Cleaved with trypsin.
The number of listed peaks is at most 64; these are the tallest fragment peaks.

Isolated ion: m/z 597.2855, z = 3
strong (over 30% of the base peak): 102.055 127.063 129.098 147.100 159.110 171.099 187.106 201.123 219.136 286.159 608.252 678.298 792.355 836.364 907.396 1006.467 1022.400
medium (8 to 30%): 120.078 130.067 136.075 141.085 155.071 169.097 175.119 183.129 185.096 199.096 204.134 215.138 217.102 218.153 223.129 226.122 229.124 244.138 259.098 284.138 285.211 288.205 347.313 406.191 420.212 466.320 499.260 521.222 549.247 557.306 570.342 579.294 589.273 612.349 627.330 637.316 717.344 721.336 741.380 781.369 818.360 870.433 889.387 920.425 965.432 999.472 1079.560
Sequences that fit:
* KNQQLEEELEESDAK, strong, 90%
Mods: none; Theoretical neutral mass: 1788.8378 Da; Precursor mass error: -1.7 ppm; Measured neutral mass: 1788.835 Da; Order not fixed by the main ion series: K1-Q4, S12-D13, A14-K15
Marked peaks:
E immonium 102.055
y2-NH3 201.123
y2 218.153
b2-NH3 226.122
y4 420.212
b4 499.260
y5 549.247
b5 612.349
y6 678.298
b6 741.380
b7 870.433
y8 920.425
b8 999.472